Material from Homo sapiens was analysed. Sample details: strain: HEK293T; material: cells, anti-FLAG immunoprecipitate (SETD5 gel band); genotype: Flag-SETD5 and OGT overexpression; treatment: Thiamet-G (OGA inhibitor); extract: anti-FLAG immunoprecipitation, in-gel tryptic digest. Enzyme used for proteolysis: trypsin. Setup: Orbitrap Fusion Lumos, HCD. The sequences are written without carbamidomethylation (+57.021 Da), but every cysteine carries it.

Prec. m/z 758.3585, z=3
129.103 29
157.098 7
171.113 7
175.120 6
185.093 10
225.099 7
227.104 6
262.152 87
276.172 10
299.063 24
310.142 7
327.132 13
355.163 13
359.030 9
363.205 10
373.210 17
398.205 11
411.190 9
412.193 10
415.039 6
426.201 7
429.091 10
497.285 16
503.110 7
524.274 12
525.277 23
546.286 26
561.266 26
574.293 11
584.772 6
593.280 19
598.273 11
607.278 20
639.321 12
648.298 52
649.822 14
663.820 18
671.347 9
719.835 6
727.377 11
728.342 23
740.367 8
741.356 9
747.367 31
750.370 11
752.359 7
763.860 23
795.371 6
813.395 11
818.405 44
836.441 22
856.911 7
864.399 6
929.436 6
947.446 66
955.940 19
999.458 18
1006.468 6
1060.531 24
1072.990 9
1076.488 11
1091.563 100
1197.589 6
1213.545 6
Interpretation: KFSPSHSSMSHLEAVSPSDSR (confidence 0.99)
Modifications: none | Calculated monoisotopic mass: 2272.0542 Da | Mass error: -0.3 ppm | Matched intensity: 55% | Protein: Histone-lysine N-methyltransferase SETD5 (SETD5, Q9C0A6) | Species: Homo sapiens | Observed mass: 2272.054 Da
Explained peaks: 175.120 = y1+, 262.152 = y2+, 561.266 = y5+, 648.298 = y6+, 747.367 = y7+, 818.405 = y8+, 947.446 = y9+, 1060.531 = y10+, 1197.589 = y11+, 795.371 = y15++, 955.940 = y18++, 999.458 = y19++, 1072.990 = y20++, 276.172 = b2+, 363.205 = b3+, 1076.488 = b10+, 1213.545 = b11+, 607.278 = b11++, 663.820 = b12++, 728.342 = b13++, 763.860 = b14++, 813.395 = b15++, 856.911 = b16++, 1006.468 = b19++, 929.436 = y9-H2O+, 598.273 = b11-H2O++, 719.835 = b13-NH3++, 752.359 = parent-H2O+++, 157.098 = SP-CO internal, 171.113 = AV internal, 185.093 = SP internal, 225.099 = SH internal